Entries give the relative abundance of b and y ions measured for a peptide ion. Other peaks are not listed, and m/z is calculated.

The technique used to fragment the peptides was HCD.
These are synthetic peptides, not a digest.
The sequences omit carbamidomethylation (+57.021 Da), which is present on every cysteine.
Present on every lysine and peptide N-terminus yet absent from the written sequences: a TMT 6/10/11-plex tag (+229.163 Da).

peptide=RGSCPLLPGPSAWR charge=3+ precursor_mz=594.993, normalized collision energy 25
175.119 4 y1
308.664 3 y5++
345.681 4 b4++
385.701 37 y7++
394.208 3 b5++
442.243 5 y8++
450.750 33 b6++
507.292 100 b7++
555.818 3 b8++
584.329 4 b9++
616.320 5 y5
673.342 8 y6
676.371 1 b11++
711.890 3 b12++
770.394 73 y7
804.930 3 b13++
883.478 8 y8
900.492 6 b6
996.562 1 y9
1013.576 18 b7
1093.615 3 y10

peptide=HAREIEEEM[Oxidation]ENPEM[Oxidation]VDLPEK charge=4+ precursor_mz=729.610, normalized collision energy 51
297.687 8 b3++
301.689 19 y3++
362.209 15 b4++
365.531 1 b7+++
367.229 22 b1
376.276 96 y1
418.751 10 b5++
438.266 9 b2
483.272 37 b6++
505.318 63 y2
538.797 3 y7++
547.793 57 b7++
594.367 4 b3
602.371 100 y3
612.315 81 b8++
685.832 13 b9++
715.455 10 y4
723.410 3 b4
750.354 6 b10++
807.375 8 b11++
830.482 4 y5
836.494 2 b5
965.537 7 b6
1094.579 6 b7
1223.622 7 b8

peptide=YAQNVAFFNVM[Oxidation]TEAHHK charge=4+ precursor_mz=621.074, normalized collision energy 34
257.171 4 y2++
325.700 4 y3++
376.276 38 y1
393.234 12 b1
464.271 29 b2
476.264 8 y6++
513.335 38 y2
549.782 12 y7++
592.329 54 b3
599.316 17 y8++
650.394 17 y3
656.337 17 y9++
706.372 100 b4
721.431 12 y4
729.872 12 y10++
803.406 4 y11++
805.441 17 b5
838.924 4 y12++
850.473 4 y5
876.478 21 b6
951.521 8 y6
1023.546 4 b7

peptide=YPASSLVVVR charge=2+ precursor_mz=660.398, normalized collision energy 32
175.119 23 y1
274.187 2 y2
373.256 2 y3
393.234 57 b1
464.285 2 y9++
472.324 1 y4
490.286 1 b2
561.323 2 b3
585.408 2 y5
672.440 2 y6
735.387 6 b5
759.472 3 y7
830.509 7 y8
848.472 14 b6
927.562 100 y9
947.540 17 b7
1046.608 9 b8
1145.677 8 b9

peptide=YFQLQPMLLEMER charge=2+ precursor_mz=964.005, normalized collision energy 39
175.119 100 y1
304.162 9 y2
393.234 91 b1
435.202 36 y3
540.302 49 b2
564.245 11 y4
668.361 92 b3
677.329 12 y5
694.357 8 y11++
781.445 48 b4
790.413 10 y6
909.503 87 b5
1018.506 77 y8
1137.596 11 b7
1146.565 21 y9
1259.649 24 y10
1387.707 19 y11
1534.776 26 y12

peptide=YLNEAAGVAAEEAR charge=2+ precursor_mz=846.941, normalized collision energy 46
175.119 91 y1
246.156 81 y2
375.199 36 y3
393.234 100 b1
504.241 6 y4
506.318 36 b2
620.361 43 b3
646.315 9 y6
745.384 3 y7
749.403 61 b4
802.405 8 y8
820.440 33 b5
873.442 7 y9
891.477 19 b6
944.480 12 y10
948.499 41 b7
1047.567 4 b8
1073.522 3 y11
1118.604 2 b9
1187.565 3 y12
1300.649 3 y13

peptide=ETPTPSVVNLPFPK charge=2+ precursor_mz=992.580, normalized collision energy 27
359.213 20 b1
376.276 3 y1
460.260 46 b2
473.328 100 y2
620.397 4 y3
658.361 29 b4
663.903 5 y10++
717.450 74 y4
762.953 7 y12++
813.477 8 y13++
830.534 8 y5
842.446 3 b6
941.514 11 b7
944.577 11 y6
1040.583 9 b8
1043.645 8 y7
1142.714 1 y8
1154.625 10 b9
1267.710 23 b10
1326.798 8 y10
1511.831 9 b12
1524.899 5 y12

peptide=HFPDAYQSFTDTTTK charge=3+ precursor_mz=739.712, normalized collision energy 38
363.692 85 b4++
367.229 53 b1
376.276 72 y1
399.211 87 b5++
477.323 67 y2
480.742 12 b6++
514.298 100 b2
544.772 14 b7++
578.371 63 y3
588.288 12 b8++
679.419 59 y4
726.377 47 b4
794.446 44 y5
797.414 70 b5
895.493 52 y6
960.478 44 b6
1042.562 11 y7
1088.536 10 b7
1129.594 15 y8
1175.568 6 b8

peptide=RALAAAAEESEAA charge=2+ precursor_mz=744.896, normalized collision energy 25
161.092 5 y2
290.135 1 y3
377.167 2 y4
386.271 1 b1
392.256 1 b6++
427.774 1 b7++
492.295 9 b8++
506.209 1 y5
556.817 20 b9++
570.393 2 b3
600.333 15 b10++
641.430 2 b4
664.854 94 b11++
700.373 100 b12++
712.467 3 b5
783.504 3 b6
854.541 3 b7
983.584 3 b8
1112.626 5 b9
1199.658 2 b10
1328.701 2 b11

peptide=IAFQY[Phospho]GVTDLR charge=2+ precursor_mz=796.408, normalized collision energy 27
175.119 12 y1
288.203 100 y2
343.254 20 b1
403.230 4 y3
414.291 14 b2
504.278 3 y4
561.360 6 b3
660.367 2 y6
903.397 2 y7
932.448 3 b5
989.469 2 b6
1088.538 4 b7
1178.524 7 y9
1189.586 2 b8
1249.561 13 y10
1304.613 46 b9
1417.697 4 b10

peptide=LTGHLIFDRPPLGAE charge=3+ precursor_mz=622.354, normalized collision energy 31
148.060 11 y1
219.098 4 y2
276.119 1 y3
319.695 100 b4++
343.254 1 b1
376.237 67 b5++
432.779 15 b6++
444.302 1 b2
501.323 18 b3
506.313 2 b7++
563.827 2 b8++
583.309 7 y6
638.382 40 b4
641.877 7 b9++
739.410 5 y7
751.466 5 b5
795.472 4 b12++
823.983 7 b13++
854.437 11 y8
859.501 5 b14++
1001.505 36 y9
1114.589 19 y10
1227.673 3 y11

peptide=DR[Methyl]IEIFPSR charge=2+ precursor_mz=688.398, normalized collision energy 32
175.119 46 y1
345.197 15 b1
359.204 10 y3
379.224 4 b4++
435.766 2 b5++
506.272 3 y4
509.300 8 b6++
515.314 7 b2
516.303 100 y8++
557.827 3 b7++
601.343 11 b8++
619.356 20 y5
748.399 4 y6
757.441 15 b4
861.483 9 y7
870.525 3 b5
1017.593 11 b6
1031.600 4 y8
1201.678 15 b8

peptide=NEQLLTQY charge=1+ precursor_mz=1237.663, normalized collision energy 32
344.213 14 b1
473.256 33 b2
601.314 93 b3
714.398 100 b4
827.482 74 b5
928.530 32 b6
1056.589 17 b7